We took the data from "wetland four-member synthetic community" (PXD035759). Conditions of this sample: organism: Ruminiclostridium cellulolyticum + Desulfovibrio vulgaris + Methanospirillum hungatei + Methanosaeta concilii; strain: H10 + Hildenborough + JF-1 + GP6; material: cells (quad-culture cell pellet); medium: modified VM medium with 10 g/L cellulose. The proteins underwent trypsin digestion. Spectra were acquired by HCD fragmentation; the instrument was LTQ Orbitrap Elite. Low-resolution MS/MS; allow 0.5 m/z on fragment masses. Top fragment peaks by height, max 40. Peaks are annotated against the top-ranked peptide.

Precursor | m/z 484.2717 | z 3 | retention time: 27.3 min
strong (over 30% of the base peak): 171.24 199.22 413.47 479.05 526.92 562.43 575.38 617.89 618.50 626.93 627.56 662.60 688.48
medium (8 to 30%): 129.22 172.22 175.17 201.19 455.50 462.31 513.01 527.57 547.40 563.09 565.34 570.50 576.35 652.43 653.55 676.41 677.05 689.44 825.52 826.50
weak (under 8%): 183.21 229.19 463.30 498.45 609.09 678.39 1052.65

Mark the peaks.
| m/z | ion |
|---|---|
| 175.17 | y1 +R |
| 462.31 | y4 +GTE |
| 575.38 | y5 +I |
| 688.48 | y6 +I |
| 825.52 | y7 +H |
| 413.47 | y7++ |
| 498.45 | y9++ +GL |
| 1052.65 | y10 +G |
| 526.92 | y10++ |
| 562.43 | y11++ +A |
| 626.93 | y12++ +E |
| 676.41 | y13++ +V |
| 199.22 | b2 +VV |
| 617.89 | y12-H2O++ |
| 565.34 | b12-H2O++ |
| 171.24 | a2 |
| 463.30 | y4 13C |
| 576.35 | y5 13C |
| 689.44 | y6 13C |
| 826.50 | y7 13C |

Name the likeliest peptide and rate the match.
VVEAGGLHIIGTER
Certainty: near certain
Could also be: none found

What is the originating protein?
Protein translocase subunit SecA (secA, B8I1Y5, Ruminiclostridium cellulolyticum), residues 574 to 587.

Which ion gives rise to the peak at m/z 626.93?
At m/z 626.93: y12++, corresponding to the last 12 residues (EAGGLHIIGTER), charge 2+.

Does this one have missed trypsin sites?
No site was missed.

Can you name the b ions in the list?
b2.